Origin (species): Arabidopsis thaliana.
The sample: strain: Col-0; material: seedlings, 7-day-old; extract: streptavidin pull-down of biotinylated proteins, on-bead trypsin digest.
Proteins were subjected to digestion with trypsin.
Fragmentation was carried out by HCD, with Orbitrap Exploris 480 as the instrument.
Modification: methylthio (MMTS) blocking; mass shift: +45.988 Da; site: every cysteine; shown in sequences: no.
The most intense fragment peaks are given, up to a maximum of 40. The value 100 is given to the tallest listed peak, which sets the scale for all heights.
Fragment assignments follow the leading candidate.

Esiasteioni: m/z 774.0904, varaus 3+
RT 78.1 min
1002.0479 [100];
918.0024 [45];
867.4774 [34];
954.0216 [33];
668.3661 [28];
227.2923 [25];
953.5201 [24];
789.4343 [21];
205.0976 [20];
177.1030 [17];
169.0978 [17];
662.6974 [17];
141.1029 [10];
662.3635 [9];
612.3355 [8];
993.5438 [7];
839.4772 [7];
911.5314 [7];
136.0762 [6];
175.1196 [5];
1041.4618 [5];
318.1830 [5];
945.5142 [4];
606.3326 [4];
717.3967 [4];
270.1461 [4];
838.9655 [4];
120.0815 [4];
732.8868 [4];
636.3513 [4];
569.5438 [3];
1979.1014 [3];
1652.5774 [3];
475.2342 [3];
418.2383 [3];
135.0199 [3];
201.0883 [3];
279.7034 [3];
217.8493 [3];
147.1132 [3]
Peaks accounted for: nothing assigned
Proposed peptides: no confident match